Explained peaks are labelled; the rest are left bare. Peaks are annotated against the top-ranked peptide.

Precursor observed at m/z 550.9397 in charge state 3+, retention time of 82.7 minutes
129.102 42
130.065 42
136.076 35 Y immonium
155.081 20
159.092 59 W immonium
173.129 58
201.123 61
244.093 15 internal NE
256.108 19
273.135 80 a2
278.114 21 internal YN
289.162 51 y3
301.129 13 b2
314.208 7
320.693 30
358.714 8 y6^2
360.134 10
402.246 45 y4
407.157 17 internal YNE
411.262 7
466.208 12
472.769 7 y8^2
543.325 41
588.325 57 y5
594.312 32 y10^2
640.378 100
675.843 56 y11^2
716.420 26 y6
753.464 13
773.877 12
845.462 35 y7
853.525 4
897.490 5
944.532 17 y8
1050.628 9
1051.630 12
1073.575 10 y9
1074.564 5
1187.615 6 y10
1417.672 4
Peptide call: NWYNEVEKWLGGR - high
Precursor error: +1.3 ppm; Backbone bonds with an ion: 9 of 12; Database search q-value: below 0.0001; From protein: DNA repair and recombination protein RAD54-like (Rad54l, P70270); Location: 225-237; Measured neutral mass: 1649.797 Da
Apparently also in the isolation window: TVIPGMPTVIPPGLTR/3 at m/z 550.32, with b2 201.123, b3 314.208, b4 411.262, y5 543.325, y6 640.378, y7 753.464, y10 1050.628

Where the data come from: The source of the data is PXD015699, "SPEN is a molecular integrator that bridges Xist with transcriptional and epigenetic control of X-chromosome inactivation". Species: Mus musculus. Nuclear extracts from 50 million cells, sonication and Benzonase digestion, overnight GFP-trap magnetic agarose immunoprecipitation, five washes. Conditions of this sample: material: nuclear extract; extract: GFP-trap immunoprecipitate. Digestion: trypsin. How were the spectra acquired? On Q Exactive HF-X, using HCD.